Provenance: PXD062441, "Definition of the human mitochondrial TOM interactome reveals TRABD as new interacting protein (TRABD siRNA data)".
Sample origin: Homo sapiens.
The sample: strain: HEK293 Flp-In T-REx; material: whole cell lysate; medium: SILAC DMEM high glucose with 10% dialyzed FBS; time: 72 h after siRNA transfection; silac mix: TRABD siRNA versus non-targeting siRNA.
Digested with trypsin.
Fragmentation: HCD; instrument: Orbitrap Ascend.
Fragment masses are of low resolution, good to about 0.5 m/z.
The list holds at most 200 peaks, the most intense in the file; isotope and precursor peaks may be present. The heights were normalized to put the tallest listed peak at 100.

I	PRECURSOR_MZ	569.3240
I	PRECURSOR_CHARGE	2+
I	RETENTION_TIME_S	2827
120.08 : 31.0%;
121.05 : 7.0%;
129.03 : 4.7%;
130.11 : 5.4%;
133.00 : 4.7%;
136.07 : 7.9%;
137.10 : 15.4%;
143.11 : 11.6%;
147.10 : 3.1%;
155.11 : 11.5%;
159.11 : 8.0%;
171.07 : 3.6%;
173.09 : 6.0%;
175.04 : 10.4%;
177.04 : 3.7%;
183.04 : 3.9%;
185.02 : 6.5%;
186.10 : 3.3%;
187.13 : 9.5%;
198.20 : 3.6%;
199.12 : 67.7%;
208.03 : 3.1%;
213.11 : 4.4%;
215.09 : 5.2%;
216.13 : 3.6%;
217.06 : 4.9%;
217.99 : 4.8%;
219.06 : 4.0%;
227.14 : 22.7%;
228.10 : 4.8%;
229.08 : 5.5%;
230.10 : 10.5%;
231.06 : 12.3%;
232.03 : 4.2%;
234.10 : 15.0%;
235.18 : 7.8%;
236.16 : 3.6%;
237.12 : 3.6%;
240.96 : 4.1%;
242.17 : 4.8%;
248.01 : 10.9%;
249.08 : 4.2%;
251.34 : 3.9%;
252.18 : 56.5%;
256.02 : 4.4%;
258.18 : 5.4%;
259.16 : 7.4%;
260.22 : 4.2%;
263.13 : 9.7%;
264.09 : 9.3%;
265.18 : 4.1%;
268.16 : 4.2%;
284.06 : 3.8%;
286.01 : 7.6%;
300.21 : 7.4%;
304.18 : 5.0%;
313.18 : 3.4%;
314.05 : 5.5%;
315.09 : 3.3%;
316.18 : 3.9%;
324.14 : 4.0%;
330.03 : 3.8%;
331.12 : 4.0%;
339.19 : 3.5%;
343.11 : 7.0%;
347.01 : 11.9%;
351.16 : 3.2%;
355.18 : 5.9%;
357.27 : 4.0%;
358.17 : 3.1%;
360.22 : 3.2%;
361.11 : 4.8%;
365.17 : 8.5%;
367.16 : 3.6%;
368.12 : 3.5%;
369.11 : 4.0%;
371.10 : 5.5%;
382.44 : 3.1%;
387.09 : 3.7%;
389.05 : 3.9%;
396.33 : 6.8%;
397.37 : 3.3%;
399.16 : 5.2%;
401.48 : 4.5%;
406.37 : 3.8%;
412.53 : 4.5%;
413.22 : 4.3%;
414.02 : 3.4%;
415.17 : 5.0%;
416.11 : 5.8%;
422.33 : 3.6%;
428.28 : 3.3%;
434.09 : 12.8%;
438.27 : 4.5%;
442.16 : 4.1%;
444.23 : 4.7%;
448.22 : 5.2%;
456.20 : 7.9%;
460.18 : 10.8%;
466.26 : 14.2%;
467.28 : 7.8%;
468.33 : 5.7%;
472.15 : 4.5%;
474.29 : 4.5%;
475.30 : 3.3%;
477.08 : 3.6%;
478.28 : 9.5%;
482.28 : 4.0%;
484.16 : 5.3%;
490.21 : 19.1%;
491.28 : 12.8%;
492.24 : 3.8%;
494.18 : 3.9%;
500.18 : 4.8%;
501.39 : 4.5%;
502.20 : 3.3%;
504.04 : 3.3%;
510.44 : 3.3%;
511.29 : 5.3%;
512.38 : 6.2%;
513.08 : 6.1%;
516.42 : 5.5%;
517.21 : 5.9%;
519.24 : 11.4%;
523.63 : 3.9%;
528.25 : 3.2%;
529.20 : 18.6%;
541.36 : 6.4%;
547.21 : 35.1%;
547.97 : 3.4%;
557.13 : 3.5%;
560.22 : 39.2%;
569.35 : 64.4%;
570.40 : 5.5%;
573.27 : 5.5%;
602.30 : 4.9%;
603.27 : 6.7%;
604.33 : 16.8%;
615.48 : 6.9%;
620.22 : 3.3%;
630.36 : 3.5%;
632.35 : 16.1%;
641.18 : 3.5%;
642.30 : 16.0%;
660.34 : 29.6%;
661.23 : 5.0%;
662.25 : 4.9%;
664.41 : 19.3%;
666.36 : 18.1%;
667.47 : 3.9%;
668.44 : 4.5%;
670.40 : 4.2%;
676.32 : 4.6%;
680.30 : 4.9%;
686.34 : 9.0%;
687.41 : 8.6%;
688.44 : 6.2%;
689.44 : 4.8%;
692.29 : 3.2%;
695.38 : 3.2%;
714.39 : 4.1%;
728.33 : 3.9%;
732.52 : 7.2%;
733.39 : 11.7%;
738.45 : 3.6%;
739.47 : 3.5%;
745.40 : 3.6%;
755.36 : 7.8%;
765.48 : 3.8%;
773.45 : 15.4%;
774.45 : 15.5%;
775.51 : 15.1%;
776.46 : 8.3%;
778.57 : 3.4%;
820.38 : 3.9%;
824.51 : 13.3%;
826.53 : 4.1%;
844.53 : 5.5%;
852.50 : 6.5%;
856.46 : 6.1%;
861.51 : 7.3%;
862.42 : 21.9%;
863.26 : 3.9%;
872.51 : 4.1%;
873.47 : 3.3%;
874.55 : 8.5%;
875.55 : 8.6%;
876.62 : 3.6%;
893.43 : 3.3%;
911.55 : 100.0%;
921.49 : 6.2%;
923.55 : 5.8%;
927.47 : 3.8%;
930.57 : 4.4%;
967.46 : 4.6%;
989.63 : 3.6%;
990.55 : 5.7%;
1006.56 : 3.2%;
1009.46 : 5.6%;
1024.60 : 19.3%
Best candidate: ILSC(+57.02)GELIPK(+8.01) (confidence 0.99)
Modifications: carbamidomethylation on C4 and a heavy SILAC label on K10
Precursor mass error: -1.8 ppm
Share of listed intensity explained: 29%
Species: Homo sapiens
Neutral mass: 1136.633 Da
Peaks accounted for:
155.11,y1
252.18,y2
365.17,y3
478.28,y4
664.41,y6
824.51,y7
911.55,y8
1024.60,y9
227.14,b2
474.29,b4
660.34,b6
773.45,b7
137.10,y1-18
642.30,b6-18
755.36,b7-18
199.12,a2
632.35,a6
560.22,precursor-18^2
661.23,b6 iso1